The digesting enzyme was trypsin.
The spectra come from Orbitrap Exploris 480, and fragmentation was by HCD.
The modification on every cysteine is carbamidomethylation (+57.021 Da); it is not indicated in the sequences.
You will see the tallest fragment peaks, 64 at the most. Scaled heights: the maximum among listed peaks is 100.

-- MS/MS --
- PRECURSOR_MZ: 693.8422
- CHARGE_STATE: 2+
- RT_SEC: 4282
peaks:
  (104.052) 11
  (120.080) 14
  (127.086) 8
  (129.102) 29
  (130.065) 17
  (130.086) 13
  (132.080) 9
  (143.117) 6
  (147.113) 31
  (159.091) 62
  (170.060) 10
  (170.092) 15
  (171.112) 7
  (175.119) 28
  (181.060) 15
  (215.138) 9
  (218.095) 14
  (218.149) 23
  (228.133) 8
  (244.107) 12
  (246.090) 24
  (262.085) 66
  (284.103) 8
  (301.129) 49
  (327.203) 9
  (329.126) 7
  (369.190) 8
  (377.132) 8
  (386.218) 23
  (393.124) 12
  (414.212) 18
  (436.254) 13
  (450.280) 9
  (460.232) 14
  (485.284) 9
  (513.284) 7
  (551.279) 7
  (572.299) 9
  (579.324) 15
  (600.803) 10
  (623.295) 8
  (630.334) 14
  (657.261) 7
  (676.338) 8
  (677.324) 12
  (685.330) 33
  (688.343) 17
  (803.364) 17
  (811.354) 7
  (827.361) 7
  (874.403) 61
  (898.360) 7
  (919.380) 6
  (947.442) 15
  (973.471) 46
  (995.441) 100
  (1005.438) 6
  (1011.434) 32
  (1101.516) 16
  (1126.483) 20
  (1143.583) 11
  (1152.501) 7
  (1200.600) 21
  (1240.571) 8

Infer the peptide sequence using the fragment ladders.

The precursor, m/z 693.8422 with charge state 2+, has neutral mass 1385.670 Da.

y series, read from the C-terminus, beginning at water plus a proton (19.018):
y1 147.113: +128.095 = K
y2 218.149: +71.036 = A
y4 436.254: +218.105 = possibly A + F (order not shown)
y5 551.279: +115.025 = D
y6 688.343: +137.064 = H
y7 803.364: +115.021 = D
y8 874.403: +71.039 = A
y9 973.471: +99.068 = V
y11 1143.583: +170.112 = possibly A + V, or G + L/I (order not shown)
y12 1200.600: +57.017 = G
End of the y ladder to MH+: 186.08 = W

b ions, from the N-terminus, starting at a proton (1.007):
b2 244.107: +243.100 = possibly D + Q, or E + N, or G + W (order not shown)
b3 301.129: +57.022 = G
b4 414.212: +113.083 = L/I
b5 513.284: +99.072 = V
b(n) 1240.571: +727.287 = an unassigned stretch
Last b ion to MH+ minus water: 128.10 = K

The steps fix WGGLVADHD(218.105 Da)AK, where a mass stands for residues that they leave open. Mass does not tell L from I, so L stands for either.

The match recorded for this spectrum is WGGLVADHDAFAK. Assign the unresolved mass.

Gap 218.105 -> AF (218.106)
Calculated mass 1385.673 Da; observed 1385.670 Da.

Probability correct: 99%
Assigned peaks:
  147.11 y1
  218.15 y2
  436.25 y4
  551.28 y5
  688.34 y6
  803.36 y7
  874.40 y8
  973.47 y9
  1143.58 y11
  572.30 y11++
  1200.60 y12
  600.80 y12++
  244.11 b2
  301.13 b3
  414.21 b4
  513.28 b5
  1240.57 b12
  129.10 y1-H2O
  130.09 y1-NH3
  386.22 a4
  485.28 a5
  685.33 parent-NH3++
  143.12 int(GL-CO)
  171.11 int(GL)
  228.13 int(GGL)
  327.20 int(GGLV)
  120.08 imm(F)
  159.09 imm(W)
Probably mixed in: NM[+15.9949]MPSGMYPGMR (2+), giving y1 175.12, b2 262.09, b3 393.12, y4 460.23, y5 623.30, y7 811.35, y9 995.44, y10 1126.48